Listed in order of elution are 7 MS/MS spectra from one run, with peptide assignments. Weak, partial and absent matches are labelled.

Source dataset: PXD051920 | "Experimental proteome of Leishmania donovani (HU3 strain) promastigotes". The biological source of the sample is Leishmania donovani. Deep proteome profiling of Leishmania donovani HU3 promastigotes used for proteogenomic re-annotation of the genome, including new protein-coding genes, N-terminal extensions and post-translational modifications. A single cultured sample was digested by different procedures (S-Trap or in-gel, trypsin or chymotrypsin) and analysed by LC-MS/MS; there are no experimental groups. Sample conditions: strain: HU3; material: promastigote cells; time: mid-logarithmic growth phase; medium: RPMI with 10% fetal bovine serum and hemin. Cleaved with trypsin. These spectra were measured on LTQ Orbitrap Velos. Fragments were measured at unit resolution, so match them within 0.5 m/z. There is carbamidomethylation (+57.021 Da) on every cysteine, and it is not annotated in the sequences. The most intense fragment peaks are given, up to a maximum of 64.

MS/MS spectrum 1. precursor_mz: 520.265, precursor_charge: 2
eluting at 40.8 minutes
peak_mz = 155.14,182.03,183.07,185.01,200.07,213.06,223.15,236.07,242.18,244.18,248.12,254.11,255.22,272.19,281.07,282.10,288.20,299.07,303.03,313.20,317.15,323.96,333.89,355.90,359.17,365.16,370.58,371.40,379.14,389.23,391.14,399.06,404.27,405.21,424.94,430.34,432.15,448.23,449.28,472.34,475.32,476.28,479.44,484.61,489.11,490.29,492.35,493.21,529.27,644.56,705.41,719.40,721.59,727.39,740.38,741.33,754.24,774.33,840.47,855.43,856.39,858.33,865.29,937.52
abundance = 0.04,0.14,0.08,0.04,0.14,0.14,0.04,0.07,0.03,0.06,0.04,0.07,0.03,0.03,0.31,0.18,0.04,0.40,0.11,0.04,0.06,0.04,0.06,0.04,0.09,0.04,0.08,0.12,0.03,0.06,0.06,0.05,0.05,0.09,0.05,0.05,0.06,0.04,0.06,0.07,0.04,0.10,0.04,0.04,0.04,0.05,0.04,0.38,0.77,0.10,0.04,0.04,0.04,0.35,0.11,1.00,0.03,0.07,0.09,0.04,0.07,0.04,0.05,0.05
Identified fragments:
mz,ion
182.03,b2-H2O+
200.07,b2+
281.07,b3-H2O+
299.07,b3+
303.03,y2+
371.40,y6++
379.14,b4-NH3+
432.15,y3+
493.21,b5-H2O+
529.27,y4+
644.56,y5+
719.40,b7-H2O+
741.33,y6+
840.47,y7+
865.29,b8+
Top hit: QAVPDPEQR
Match probability: 99%
Formula: C43H70N14O16; Share of listed intensity explained: 54%

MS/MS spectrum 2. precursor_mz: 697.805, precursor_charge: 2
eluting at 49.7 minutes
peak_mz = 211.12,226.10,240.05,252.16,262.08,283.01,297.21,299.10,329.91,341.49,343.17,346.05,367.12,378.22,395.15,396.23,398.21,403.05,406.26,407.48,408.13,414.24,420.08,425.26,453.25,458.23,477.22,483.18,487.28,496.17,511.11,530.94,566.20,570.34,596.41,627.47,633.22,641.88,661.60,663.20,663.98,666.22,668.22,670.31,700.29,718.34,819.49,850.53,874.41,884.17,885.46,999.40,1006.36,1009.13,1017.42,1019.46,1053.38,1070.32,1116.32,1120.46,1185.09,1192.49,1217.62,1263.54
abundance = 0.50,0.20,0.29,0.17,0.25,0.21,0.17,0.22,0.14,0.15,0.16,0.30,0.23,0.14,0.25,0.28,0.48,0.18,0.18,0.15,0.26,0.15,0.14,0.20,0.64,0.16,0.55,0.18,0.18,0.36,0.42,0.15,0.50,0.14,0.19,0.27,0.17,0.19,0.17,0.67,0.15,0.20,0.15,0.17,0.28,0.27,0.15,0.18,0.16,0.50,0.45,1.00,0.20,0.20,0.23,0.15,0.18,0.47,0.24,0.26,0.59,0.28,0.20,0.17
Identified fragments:
mz,ion
211.12,b2+
297.21,a3+
378.22,b4-H2O+
396.23,b4+
414.24,y7++
483.18,a5+
511.11,b5+
884.17,y8+
999.40,y9+
1053.38,y10-NH3+
1070.32,y10+
1263.54,y12-H2O+
Top hit: IPNADGESMM(+15.99)EGK
Match probability: 50%
Also possible: IPNADGESM(+15.99)MEGK - 40%

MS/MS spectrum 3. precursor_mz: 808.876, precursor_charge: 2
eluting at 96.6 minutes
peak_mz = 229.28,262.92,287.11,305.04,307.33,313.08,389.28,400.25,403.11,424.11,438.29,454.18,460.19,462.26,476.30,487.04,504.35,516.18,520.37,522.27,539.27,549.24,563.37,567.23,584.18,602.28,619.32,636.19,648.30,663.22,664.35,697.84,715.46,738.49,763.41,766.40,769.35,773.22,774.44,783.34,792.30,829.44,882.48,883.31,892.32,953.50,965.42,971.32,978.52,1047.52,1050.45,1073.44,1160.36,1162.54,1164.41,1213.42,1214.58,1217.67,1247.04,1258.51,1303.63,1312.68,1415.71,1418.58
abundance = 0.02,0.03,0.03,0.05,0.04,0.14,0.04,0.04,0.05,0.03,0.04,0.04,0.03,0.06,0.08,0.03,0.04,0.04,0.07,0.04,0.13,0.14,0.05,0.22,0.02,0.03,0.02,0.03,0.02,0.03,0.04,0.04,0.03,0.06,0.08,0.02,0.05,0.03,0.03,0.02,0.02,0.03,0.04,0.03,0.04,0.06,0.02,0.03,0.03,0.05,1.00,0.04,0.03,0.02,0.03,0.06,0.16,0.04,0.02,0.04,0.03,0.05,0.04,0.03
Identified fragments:
mz,ion
287.11,b3-H2O+
305.04,b3+
462.26,y4+
516.18,y5-NH3+
539.27,a5+
549.24,b5-H2O+
567.23,b5+
636.19,a6+
664.35,b6+
882.48,y8+
953.50,y9+
1050.45,y10+
1312.68,y12+
Top hit: GSCVYPAADYATSVR
Match probability: 90%
Formula: C69H105N19O24S; Share of listed intensity explained: 48%

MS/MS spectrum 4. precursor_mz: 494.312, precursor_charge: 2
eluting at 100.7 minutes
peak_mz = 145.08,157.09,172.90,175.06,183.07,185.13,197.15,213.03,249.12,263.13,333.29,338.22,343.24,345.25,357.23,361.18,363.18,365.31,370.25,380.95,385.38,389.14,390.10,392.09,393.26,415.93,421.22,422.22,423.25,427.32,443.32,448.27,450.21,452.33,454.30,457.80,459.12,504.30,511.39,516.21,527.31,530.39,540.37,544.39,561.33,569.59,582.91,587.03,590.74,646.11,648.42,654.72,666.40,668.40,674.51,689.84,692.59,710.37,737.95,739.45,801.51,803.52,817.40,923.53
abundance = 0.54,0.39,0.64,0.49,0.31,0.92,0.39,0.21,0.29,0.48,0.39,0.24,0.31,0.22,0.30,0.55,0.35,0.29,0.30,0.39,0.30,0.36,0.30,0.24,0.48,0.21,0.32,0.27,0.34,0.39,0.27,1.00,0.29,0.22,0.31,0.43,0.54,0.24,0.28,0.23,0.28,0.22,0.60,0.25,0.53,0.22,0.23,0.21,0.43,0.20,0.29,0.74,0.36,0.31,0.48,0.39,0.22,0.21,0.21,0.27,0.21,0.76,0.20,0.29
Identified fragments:
mz,ion
157.09,a2+
185.13,b2+
427.32,b4+
448.27,y4+
540.37,b5+
544.39,y5-NH3+
561.33,y5+
674.51,y6+
803.52,y7+
Top hit: LAELLTVTK
Match probability: 95%
Formula: C45H82N10O14; Share of listed intensity explained: 23%

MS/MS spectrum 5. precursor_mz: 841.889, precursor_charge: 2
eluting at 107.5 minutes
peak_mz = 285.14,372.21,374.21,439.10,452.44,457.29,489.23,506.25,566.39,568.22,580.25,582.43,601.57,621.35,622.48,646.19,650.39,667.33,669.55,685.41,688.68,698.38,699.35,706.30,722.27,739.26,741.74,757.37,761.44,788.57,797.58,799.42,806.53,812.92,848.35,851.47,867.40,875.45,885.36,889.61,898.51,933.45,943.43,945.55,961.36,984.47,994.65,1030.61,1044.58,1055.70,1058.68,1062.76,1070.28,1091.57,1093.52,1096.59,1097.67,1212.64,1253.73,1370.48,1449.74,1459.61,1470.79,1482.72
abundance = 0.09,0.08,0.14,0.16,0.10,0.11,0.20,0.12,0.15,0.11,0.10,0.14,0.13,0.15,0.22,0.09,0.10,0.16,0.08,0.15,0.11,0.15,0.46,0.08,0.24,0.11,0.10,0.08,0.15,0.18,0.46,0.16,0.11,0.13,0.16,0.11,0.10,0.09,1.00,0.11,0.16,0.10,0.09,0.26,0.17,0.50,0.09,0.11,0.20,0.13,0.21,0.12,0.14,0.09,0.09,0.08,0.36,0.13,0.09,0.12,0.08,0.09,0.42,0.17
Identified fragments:
mz,ion
489.23,y4-NH3+
506.25,y4+
568.22,b5-H2O+
621.35,y5+
699.35,b6+
722.27,y6+
867.40,y7-H2O+
885.36,y7+
943.43,b8-H2O+
961.36,b8+
984.47,y8+
1044.58,b9-H2O+
1062.76,b9+
1097.67,y9+
1212.64,y10+
1470.79,y12+
Top hit: VLEEDLVYTDEDDK
Match probability: 99%
Formula: C72H111N15O31; Share of listed intensity explained: 41%

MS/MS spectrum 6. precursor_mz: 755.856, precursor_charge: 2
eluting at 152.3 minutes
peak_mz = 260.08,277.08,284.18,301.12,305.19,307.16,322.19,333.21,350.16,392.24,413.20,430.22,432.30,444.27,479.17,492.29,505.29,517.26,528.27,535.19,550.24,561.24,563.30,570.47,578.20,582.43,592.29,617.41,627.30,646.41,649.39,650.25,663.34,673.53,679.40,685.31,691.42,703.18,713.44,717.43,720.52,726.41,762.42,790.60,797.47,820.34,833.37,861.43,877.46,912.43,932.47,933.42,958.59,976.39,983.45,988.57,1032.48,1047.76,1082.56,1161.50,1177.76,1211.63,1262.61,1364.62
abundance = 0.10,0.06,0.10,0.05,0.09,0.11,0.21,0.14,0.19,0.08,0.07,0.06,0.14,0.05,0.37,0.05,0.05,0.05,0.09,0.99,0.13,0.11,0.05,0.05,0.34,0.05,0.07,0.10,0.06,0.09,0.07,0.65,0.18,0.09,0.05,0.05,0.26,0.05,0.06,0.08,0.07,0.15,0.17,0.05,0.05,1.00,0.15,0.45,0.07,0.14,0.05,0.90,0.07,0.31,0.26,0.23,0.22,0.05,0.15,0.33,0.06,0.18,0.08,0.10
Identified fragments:
mz,ion
307.16,y2+
322.19,a2+
350.16,b2+
479.17,b3+
535.19,y4+
550.24,a4+
561.24,b4-NH3+
578.20,b4+
650.25,y5+
663.34,a5+
691.42,b5+
762.42,b6+
820.34,y7+
861.43,b7+
933.42,y8+
976.39,b8+
1032.48,y9+
1161.50,y10+
1364.62,b11+
Top hit: WYEVIAVDPMCK
Match probability: 90%
Formula: C69H103N15O19S2; Share of listed intensity explained: 64%

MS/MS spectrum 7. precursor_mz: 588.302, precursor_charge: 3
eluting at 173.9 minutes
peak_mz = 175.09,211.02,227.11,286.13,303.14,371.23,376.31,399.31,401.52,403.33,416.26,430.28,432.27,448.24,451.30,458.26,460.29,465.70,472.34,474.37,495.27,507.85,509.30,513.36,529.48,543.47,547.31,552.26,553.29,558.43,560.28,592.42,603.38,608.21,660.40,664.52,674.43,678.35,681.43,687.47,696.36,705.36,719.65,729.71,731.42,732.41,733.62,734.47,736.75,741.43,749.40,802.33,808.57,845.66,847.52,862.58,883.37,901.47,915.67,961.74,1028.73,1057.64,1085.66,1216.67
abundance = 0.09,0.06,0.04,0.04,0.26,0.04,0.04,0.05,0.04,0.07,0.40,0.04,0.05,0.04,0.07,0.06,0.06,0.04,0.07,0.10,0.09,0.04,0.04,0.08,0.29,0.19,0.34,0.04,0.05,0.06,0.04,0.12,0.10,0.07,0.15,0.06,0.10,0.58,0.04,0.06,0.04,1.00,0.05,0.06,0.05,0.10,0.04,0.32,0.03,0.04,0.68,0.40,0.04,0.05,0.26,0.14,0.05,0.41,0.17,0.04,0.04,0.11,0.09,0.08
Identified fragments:
mz,ion
175.09,y1+
286.13,y2-NH3+
303.14,y2+
399.31,y3-NH3+
416.26,y3+
430.28,b3-H2O+
448.24,b3+
451.30,b7++
507.85,b8++
543.47,b9++
547.31,y4+
660.40,y5-H2O+
674.43,b11++ or b5+
678.35,y5+
732.41,y6-NH3+
749.40,y6+
802.33,b6+
862.58,y7+
901.47,b7+
1085.66,b9+
1216.67,b10+
Top hit: HFYPEQVLAMMLQR
Match probability: 99%
Formula: C80H123N21O20S2; Share of listed intensity explained: 51%